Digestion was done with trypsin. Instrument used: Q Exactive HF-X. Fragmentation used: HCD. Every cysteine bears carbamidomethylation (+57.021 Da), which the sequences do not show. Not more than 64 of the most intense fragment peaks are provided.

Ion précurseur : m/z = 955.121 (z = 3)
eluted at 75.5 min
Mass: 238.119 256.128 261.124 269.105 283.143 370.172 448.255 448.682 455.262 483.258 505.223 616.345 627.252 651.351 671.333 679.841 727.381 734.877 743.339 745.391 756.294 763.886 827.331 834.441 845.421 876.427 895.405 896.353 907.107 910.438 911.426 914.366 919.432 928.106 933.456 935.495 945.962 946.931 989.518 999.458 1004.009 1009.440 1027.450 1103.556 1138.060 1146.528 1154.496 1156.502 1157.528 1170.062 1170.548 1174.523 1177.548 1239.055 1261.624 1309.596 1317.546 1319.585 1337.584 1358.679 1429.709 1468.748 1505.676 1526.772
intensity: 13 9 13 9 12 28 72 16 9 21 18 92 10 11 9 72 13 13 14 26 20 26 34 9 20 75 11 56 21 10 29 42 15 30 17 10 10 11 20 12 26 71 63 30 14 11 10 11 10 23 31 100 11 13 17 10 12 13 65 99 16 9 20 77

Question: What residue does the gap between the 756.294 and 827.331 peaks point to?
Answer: They sit 71.037 apart, and that matches alanine (A) (residue mass 71.037).

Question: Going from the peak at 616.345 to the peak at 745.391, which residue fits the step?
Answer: For a gap of 129.046, the match is glutamate (E), with residue mass 129.043.

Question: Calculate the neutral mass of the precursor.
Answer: 2862.341 Da. Working: subtract the proton mass 1.00728 from the m/z, then multiply by 3.

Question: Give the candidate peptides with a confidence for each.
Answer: MHTEQEASIFYPAPSANIMEPAPGFK - firm

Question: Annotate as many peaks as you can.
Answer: 448.255 is y4 | 616.345 is y6 +PA | 745.391 is y7 +E | 876.427 is y8 +M | 989.518 is y9 +I | 1103.556 is y10 +N | 1261.624 is y12 +SA | 1358.679 is y13 +P | 679.841 is y13++ | 1429.709 is y14 +A | 1526.772 is y15 +P | 763.886 is y15++ | 845.421 is y16++ +Y | 269.105 is b2 +MH | 627.252 is b5 +TEQ | 756.294 is b6 +E | 827.331 is b7 +A | 914.366 is b8 +S | 1027.450 is b9 +I | 1174.523 is b10 +F | 1337.584 is b11 +Y | 1505.676 is b13 +PA | 727.381 is y7-H2O | 671.333 is y13-NH3++ | 910.438 is y17-NH3++ | 896.353 is b8-H2O | 448.682 is b8-H2O++ | 1009.440 is b9-H2O | 505.223 is b9-H2O++ | 1156.502 is b10-H2O | 1319.585 is b11-H2O | 999.458 is a9 | 1146.528 is a10 | 1309.596 is a11 | 238.119 is int(APS-H2O) | 256.128 is int(APS) | 261.124 is int(YP) | 370.172 is int(PSAN) | 483.258 is int(PSANI)

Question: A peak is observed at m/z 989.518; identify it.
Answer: m/z 989.518 is identified as y9, representing the last 9 residues (IMEPAPGFK), charge 1+.

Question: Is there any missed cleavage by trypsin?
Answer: No.

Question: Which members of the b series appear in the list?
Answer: b2, b5, b6, b7, b8, b9, b10, b11 and b13.

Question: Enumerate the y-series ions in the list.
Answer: y4, y6, y7, y8, y9, y10, y12, y13, y14, y15 and y16.